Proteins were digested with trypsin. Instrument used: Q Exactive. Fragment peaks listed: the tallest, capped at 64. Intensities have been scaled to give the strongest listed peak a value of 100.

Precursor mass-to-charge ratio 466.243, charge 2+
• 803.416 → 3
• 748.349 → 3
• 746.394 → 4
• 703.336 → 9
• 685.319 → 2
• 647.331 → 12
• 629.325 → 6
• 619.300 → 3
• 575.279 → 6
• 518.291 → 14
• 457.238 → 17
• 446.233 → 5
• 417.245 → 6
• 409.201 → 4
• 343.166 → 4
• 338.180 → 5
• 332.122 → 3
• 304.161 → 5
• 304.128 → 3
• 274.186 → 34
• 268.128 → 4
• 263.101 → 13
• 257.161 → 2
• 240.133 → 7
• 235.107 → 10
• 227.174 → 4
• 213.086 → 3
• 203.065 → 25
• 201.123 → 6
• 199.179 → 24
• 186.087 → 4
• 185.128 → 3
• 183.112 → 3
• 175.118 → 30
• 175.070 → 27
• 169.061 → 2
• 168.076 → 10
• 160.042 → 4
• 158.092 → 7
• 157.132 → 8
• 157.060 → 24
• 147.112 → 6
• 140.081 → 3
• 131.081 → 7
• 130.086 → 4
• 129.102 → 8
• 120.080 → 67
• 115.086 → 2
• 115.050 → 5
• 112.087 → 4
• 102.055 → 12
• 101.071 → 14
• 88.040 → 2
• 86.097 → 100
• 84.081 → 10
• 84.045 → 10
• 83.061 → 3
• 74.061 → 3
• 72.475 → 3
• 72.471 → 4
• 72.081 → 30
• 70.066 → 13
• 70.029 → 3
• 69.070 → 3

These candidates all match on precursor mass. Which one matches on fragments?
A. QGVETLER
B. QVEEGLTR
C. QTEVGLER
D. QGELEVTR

QGVETLER, option A.

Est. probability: 99%
Peak annotations:
72.081	immonium V
74.061	immonium T
84.045	immonium E-H2O
86.097	immonium L/I
101.071	a1
102.055	immonium E
112.087	immonium R-NH3
158.092	a2
168.076	b2-H2O
169.061	b2-NH3
175.118	y1
186.087	b2
257.161	a3
268.128	b3-NH3
304.161	y2
417.245	y3
457.238	prec-H2O++
518.291	y4
629.325	y5-H2O
647.331	y5
746.394	y6
803.416	y7